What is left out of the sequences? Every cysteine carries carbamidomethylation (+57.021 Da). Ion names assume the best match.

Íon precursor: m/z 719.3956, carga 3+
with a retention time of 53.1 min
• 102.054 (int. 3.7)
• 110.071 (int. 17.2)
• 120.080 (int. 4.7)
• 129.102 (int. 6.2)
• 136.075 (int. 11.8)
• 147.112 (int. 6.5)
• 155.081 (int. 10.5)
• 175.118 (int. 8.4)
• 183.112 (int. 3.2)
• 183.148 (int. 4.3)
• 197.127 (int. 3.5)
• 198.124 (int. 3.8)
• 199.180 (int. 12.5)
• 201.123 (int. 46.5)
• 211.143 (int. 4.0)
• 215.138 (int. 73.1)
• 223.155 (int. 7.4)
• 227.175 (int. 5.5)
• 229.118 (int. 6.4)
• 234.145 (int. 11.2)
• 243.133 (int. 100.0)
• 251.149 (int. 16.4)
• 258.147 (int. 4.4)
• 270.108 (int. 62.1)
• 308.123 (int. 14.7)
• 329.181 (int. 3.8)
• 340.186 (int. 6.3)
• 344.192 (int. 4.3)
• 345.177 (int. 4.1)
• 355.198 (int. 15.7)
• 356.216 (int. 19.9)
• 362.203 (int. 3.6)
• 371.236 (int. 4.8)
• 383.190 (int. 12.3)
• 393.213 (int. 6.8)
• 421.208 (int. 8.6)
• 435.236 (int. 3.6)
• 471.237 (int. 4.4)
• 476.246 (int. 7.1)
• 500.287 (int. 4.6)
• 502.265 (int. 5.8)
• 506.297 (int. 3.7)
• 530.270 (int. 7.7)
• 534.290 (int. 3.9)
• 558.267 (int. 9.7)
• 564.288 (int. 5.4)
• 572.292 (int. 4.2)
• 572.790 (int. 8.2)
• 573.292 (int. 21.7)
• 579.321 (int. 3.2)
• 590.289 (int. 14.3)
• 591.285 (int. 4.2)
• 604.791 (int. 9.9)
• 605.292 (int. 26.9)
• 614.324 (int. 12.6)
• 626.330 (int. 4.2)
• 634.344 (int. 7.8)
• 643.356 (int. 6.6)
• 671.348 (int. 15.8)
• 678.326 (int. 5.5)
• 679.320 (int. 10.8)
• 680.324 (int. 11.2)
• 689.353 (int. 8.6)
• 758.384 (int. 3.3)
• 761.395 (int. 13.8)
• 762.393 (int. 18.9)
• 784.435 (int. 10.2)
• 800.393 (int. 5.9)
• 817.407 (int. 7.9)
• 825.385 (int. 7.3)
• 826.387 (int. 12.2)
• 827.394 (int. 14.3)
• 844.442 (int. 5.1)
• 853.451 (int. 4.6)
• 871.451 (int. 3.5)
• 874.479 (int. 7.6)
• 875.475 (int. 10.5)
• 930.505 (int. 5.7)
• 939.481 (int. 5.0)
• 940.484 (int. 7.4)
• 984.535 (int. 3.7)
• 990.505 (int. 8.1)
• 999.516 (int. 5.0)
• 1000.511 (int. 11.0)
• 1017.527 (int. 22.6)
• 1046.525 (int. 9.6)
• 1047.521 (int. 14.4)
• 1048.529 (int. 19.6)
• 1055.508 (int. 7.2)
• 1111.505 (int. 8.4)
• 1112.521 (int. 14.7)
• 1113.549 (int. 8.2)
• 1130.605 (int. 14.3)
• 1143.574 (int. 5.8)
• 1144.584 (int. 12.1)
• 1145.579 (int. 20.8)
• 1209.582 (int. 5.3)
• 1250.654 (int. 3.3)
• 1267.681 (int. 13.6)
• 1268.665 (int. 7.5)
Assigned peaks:
102.05 → imm. E
110.07 → imm. H
129.10 → y1-H2O
136.08 → imm. Y
147.11 → y1
215.14 → a2
234.15 → y2
243.13 → b2
308.12 → int SGY
329.18 → int SIQ
344.19 → y3-H2O
345.18 → y6^2+
356.22 → b3
362.20 → y3
421.21 → int LSGY
471.24 → int GYIH
476.25 → y4
590.29 → y5
634.34 → y11^2+
671.35 → y6-H2O
689.35 → y6
800.39 → y7-NH3
817.41 → y7
844.44 → y15^2+
930.51 → y8
999.52 → y9-H2O
1000.51 → y9-NH3
1017.53 → y9
1130.61 → y10
1250.65 → y11-NH3
1267.68 → y11
Interpretation: LELLSGYIHLSIQVNNQSK
Match confidence: 99%
Competing matches: none
PTMs: none; Molecular formula: C96H158N26O30; Error: +0.6 ppm; Share of listed intensity explained: 39%; Cleavages seen: 14 of 18; Neutral mass: 2155.165 Da

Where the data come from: Sample details: run type: standard. Ions fragmented via HCD. Sample: chemically synthesised peptides.